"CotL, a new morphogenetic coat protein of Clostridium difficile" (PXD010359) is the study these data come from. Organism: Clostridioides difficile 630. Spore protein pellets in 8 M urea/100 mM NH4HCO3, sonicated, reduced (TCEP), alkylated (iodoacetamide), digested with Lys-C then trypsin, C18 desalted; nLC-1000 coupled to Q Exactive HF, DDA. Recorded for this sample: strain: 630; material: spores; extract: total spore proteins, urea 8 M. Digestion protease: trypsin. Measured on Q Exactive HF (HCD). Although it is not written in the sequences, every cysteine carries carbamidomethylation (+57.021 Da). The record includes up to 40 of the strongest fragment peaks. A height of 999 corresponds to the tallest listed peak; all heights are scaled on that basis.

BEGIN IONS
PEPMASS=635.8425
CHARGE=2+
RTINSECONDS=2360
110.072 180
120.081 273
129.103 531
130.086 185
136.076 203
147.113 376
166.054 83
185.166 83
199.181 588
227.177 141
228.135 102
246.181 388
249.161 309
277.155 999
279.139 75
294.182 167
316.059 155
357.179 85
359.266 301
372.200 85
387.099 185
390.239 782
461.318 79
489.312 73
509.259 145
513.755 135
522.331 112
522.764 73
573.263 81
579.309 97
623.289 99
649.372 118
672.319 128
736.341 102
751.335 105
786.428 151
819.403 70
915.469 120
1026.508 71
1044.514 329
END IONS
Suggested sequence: IIEEHNLQFK (0.99)
PTMs: none; Elemental formula: C58H91N15O17; Mass error: -1.0 ppm; Intensity explained: 55%; Bonds covered: 7 of 9; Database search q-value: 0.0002; From protein: Iron-sulfur protein (CD630_07300, Q189S3); Residues: 118-127; Measured neutral mass: 1269.670 Da; Order not shown by the fragments: N6-Q8
Peak identities: 110.072 (imm H) | 120.081 (imm F) | 129.103 (y1-H2O) | 130.086 (y1-NH3) | 147.113 (y1) | 199.181 (a2) | 227.177 (b2) | 228.135 (int(NL)) | 277.155 (y2-NH3) | 294.182 (y2) | 513.755 (y8-H2O^2+) | 522.764 (y8^2+) | 579.309 (y9^2+) | 649.372 (y5) | 786.428 (y6) | 915.469 (y7) | 1026.508 (y8-H2O) | 1044.514 (y8)